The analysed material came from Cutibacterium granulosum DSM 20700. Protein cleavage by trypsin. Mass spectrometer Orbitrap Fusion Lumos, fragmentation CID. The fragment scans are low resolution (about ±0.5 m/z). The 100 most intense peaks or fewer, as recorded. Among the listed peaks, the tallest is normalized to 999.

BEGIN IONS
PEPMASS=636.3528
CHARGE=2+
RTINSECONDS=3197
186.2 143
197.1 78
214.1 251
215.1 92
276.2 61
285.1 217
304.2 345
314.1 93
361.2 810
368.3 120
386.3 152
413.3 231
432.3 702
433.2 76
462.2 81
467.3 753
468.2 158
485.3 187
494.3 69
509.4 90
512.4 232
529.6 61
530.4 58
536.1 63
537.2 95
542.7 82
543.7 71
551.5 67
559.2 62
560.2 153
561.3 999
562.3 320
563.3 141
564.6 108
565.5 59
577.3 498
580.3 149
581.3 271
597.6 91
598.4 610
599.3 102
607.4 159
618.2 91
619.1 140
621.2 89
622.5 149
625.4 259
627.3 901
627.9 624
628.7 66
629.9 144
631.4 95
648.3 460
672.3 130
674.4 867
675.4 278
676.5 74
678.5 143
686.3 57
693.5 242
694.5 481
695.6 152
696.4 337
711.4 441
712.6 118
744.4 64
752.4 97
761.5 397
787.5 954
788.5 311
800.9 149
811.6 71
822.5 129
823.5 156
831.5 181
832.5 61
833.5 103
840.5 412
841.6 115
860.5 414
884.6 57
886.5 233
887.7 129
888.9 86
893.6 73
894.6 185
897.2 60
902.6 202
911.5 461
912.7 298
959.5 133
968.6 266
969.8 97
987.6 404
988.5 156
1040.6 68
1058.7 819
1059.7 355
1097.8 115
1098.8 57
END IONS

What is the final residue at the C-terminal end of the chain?
Arginine (R).

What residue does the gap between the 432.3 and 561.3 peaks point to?
The observed gap, 129.0, agrees with the residue mass of glutamate (E), 129.0.

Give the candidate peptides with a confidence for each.
NVATVLLEAGER [0.99]

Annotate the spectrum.
* 304.2 = y2
* 361.2 = y3
* 432.3 = y4
* 561.3 = y5
* 674.4 = y6
* 787.5 = y7
* 886.5 = y8
* 987.6 = y9
* 494.3 = y9(2+)
* 1058.7 = y10
* 214.1 = b2
* 285.1 = b3
* 386.3 = b4
* 485.3 = b5
* 598.4 = b6
* 711.4 = b7
* 840.5 = b8
* 911.5 = b9
* 968.6 = b10
* 1040.6 = y10-H2O
* 197.1 = b2-NH3
* 368.3 = b4-H2O
* 467.3 = b5-H2O
* 580.3 = b6-H2O
* 581.3 = b6-NH3
* 693.5 = b7-H2O
* 694.5 = b7-NH3
* 822.5 = b8-H2O
* 823.5 = b8-NH3
* 893.6 = b9-H2O
* 894.6 = b9-NH3
* 186.2 = a2
* 627.3 = precursor-H2O(2+)
* 433.2 = y4 isotope
* 562.3 = y5 isotope
* 599.3 = b6 isotope
* 675.4 = y6 isotope
* 695.6 = b7-NH3 isotope
* 712.6 = b7 isotope
* 788.5 = y7 isotope
* 841.6 = b8 isotope
* 887.7 = y8 isotope
* 912.7 = b9 isotope
* 969.8 = b10 isotope
* 988.5 = y9 isotope
* 1059.7 = y10 isotope